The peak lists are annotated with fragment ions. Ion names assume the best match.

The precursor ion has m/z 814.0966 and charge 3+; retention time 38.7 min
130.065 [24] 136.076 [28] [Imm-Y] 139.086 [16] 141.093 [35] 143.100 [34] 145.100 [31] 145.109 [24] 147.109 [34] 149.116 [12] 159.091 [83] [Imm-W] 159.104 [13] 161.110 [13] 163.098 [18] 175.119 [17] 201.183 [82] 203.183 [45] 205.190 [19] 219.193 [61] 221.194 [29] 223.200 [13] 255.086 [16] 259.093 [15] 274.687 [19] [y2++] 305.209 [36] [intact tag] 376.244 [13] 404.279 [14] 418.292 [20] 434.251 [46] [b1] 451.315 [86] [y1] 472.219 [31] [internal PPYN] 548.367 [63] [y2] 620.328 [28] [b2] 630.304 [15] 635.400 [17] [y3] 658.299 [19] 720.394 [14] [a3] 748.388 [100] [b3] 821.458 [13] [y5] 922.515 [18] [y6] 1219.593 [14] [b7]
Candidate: [+304.2054]-EWQPPYNWLTGESPK[+304.2054] (confidence 0.99)
PTMs: an iTRAQ 8-plex tag on the N-terminus and an iTRAQ 8-plex tag on K15
Molecular formula: C100[13C]14H166N26[15N]2O31
Mass error: -0.2 ppm
Share of listed intensity explained: 48%
Bond coverage: 9 of 14
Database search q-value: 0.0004
Species: Microcystis aeruginosa
Observed mass: 2439.268 Da

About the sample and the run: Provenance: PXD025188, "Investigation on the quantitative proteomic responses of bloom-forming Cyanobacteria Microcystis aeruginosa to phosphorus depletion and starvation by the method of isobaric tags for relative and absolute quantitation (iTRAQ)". Species: Microcystis aeruginosa. The digest was prepared with trypsin. Measured on Q Exactive HF (HCD).